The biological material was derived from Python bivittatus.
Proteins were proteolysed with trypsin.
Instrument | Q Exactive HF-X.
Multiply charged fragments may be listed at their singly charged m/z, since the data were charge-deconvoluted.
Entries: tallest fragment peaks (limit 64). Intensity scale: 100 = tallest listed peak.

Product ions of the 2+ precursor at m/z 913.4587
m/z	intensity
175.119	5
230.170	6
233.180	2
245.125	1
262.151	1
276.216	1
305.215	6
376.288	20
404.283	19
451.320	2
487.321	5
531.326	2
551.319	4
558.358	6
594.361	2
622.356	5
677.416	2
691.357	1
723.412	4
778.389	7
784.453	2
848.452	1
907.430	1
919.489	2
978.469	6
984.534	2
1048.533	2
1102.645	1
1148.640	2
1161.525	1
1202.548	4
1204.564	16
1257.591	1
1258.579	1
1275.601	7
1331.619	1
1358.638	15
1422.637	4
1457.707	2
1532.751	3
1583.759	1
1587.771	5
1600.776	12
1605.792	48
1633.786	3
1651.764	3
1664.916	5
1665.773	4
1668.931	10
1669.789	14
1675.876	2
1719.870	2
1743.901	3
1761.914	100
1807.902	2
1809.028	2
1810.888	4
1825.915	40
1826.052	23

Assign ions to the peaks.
{"y1": 175.119, "y2-NH3": 245.125, "y2": 262.151, "cleaved tag": 305.215, "a1": 376.288, "b1": 404.283, "b2-CH4SO": 487.321, "y5": 531.326, "b2": 551.319, "b3-CH4SO": 558.358, "a3": 594.361, "b3": 622.356, "y6": 691.357, "y7": 778.389, "b5-CH4SO": 784.453, "b5": 848.452, "y8": 907.430, "b6": 919.489, "y9": 978.469, "b7-CH4SO": 984.534, "b7": 1048.533, "y11": 1204.564, "y12-H2O": 1257.591, "y12-NH3": 1258.579, "y12": 1275.601, "y13-CH4SO": 1358.638, "y13": 1422.637, "b13-H2O": 1633.786, "precursor": 1825.915}

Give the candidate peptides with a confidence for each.
1. [TMTpro]-VM[Oxidation]APEAESC[Carbamidomethyl]GLVSR (confidence 99%)

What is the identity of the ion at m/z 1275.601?
The m/z 1275.601 peak is y12, meaning the last 12 residues (APEAESCGLVSR), charge 1+.

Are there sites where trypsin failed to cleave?
Missed cleavages: none.

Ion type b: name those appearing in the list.
b1, b2, b3, b5, b6 and b7.

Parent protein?
Delta(3,5)-Delta(2,4)-dienoyl-CoA isomerase, mitochondrial (ECH1, A0A9F5J3F1), residues 198 to 211.